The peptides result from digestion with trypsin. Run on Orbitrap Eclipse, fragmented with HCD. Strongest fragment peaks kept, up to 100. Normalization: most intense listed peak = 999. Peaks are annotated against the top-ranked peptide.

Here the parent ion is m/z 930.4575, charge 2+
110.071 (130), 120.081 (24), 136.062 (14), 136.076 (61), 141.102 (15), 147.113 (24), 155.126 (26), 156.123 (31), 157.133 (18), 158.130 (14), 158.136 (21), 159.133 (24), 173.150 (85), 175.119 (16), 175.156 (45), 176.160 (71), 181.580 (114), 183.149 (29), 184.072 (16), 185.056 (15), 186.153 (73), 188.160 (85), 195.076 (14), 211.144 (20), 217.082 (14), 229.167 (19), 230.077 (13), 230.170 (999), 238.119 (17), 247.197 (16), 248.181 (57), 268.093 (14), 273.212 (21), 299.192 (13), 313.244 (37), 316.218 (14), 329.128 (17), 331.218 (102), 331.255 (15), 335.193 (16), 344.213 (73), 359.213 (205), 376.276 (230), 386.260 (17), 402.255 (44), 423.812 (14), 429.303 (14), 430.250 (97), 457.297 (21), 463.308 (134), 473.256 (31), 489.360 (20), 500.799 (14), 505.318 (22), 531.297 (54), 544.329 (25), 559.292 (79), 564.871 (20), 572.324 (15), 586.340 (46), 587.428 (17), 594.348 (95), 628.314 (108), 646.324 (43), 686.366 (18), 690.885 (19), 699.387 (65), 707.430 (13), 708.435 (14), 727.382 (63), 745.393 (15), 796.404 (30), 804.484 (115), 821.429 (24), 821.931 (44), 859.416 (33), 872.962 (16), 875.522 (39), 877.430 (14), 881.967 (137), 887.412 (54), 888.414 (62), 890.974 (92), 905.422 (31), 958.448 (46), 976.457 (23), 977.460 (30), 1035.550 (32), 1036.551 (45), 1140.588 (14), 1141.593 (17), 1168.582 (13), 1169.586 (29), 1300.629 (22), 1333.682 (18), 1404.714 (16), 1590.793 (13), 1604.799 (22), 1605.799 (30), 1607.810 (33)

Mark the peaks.
y1+ +K[TMT6plex] 376.276 | y2+ +S 463.308 | y3+ +M 594.348 | y4+ +I 707.430 | y5+ +P 804.484 | y6+ +A 875.522 | y7+ +C[Carbamidomethyl] 1035.550 | b1+ +[TMT6plex]-E 359.213 | b2+ +A 430.250 | b3+ +E 559.292 | b4-H3PO4+ 628.314 | b5-H3PO4+ 727.382 | b6-H3PO4+ 887.412 | b7-H3PO4+ 958.448 | b9-H3PO4+ 1168.582 | a1+ 331.218 | a2+ 402.255 | a3+ 531.297 | int. C[Carbamidomethyl]AP 329.128 | cleaved tag 230.170

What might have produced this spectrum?
#1 [TMT6plex]-EAES[Phospho]VC[Carbamidomethyl]APIMSK[TMT6plex] - secure

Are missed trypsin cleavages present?
Count: 0.